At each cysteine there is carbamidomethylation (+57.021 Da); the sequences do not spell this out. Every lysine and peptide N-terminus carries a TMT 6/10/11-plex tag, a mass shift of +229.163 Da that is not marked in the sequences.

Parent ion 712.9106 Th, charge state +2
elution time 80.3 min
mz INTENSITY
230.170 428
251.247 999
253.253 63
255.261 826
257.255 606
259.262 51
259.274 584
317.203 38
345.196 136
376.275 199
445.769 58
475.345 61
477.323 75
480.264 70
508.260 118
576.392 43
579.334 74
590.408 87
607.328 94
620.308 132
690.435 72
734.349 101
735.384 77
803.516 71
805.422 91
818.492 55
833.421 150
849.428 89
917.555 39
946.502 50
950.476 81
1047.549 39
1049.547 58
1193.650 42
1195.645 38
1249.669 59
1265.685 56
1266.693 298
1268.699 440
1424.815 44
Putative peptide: DYVQNTVK [0.99]
Modified residues: only the fixed ones | Calculated monoisotopic mass: 1423.8077 Da | Precursor mass error: -0.7 ppm | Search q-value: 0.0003 | Taxon: Mytilus galloprovincialis | Order not shown by the fragments: none
Assignments:
ion	m/z
whole tag	230.170
a1	317.203
b1	345.196
y1	376.275
y2	475.345
a2	480.264
b2	508.260
y3	576.392
a3	579.334
b3	607.328
y4	690.435
b4	735.384
y5	818.492
b5	849.428
y6	917.555
b6	950.476
b7	1049.547
parent	1424.815

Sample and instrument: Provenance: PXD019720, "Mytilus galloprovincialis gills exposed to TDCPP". The sample derives from Mytilus galloprovincialis. Digestion protease: trypsin. Instrument of acquisition: LTQ Orbitrap Elite.